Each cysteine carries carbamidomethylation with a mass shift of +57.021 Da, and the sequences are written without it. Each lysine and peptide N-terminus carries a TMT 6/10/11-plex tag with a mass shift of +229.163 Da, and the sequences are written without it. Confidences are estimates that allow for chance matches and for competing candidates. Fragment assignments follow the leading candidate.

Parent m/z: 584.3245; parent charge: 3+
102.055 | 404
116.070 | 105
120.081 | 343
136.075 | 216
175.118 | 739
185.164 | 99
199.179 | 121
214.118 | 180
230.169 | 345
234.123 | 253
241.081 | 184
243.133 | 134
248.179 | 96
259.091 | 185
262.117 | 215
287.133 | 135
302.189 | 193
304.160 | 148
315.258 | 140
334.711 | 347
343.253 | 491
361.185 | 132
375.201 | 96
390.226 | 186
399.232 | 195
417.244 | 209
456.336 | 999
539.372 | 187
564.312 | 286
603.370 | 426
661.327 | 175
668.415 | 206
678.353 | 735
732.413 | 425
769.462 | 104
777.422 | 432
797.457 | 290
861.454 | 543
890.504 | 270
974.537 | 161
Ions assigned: 102.055 is immonium E | 120.081 is immonium F | 175.118 is y(1) | 214.118 is VN internal | 230.169 is whole tag | 234.123 is NF-CO internal | 241.081 is EE-H2O internal | 243.133 is EL internal | 259.091 is EE internal | 262.117 is NF internal | 287.133 is y(2)-NH3 | 304.160 is y(2) | 315.258 is a(1) | 343.253 is b(1) | 361.185 is VNF internal | 375.201 is NFI internal | 399.232 is y(3)-H2O | 417.244 is y(3) | 456.336 is b(2) | 539.372 is b(3)-CH4SO | 564.312 is y(4) | 603.370 is b(3) | 661.327 is y(5)-NH3 | 668.415 is b(4)-CH4SO | 678.353 is y(5) | 732.413 is b(4) | 777.422 is y(6) | 797.457 is b(5)-CH4SO | 861.454 is b(5) | 890.504 is y(7) | 974.537 is b(6)
Interpretation: LLM[+15.9949]EELVNFIER (0.99)
Mods: oxidation on M3
Calculated mass: 1749.9538 Da
Precursor mass error: -1.2 ppm
Intensity explained: 87%
Bonds covered: 11 of 11
Precursor neutral mass: 1749.952 Da

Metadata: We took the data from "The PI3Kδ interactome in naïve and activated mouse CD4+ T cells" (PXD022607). The sample was sourced from Mus musculus. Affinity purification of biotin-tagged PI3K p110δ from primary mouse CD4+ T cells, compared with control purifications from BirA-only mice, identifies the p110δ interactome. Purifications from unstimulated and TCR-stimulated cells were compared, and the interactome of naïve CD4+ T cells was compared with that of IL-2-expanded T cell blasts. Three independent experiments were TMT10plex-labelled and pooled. Recorded for this sample: material: CD4+ T cell blasts; extract: streptavidin affinity purification; mixed: p110δ-AviTag vs control pull-down, unstimulated vs TCR-stimulated. Enzyme: trypsin. Precursors were fragmented using HCD; instrument: Q Exactive Plus.